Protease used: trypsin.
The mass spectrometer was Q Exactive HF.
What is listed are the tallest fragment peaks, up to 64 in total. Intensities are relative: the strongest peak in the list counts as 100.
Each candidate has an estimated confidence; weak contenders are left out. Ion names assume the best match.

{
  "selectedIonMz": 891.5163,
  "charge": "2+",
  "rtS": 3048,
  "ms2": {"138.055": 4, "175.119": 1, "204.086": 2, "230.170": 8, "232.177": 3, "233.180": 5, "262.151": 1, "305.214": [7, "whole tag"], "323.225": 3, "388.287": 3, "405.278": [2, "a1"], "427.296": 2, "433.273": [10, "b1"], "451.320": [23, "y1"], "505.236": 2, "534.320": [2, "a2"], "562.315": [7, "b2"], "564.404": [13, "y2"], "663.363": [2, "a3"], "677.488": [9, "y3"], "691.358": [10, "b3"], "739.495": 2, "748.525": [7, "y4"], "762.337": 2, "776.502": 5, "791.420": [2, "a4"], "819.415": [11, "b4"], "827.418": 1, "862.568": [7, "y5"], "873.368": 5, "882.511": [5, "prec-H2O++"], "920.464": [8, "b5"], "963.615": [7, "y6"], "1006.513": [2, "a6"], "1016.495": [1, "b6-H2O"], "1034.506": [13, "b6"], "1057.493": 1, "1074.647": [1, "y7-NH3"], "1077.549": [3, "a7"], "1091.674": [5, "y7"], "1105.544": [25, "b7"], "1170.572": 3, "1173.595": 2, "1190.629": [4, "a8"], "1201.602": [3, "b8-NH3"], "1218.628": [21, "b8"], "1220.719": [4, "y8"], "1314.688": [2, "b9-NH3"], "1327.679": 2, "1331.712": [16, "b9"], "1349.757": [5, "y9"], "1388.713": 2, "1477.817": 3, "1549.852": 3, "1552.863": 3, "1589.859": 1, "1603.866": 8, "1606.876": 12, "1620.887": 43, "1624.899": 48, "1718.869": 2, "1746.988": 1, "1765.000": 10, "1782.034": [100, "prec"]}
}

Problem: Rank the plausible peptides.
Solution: (tmtpro)-QEEQTNALLK(tmtpro)
Reliability: very strong, 99%
Alternative assignments: nothing close

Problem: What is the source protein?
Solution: Spectrin repeat containing nuclear envelope protein 1 (Syne1, A0ABK0LEP2), residues 7261 to 7270; it is shared, with other genes numbering 1.

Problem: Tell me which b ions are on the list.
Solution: b1, b2, b3, b4, b5, b6, b7, b8 and b9.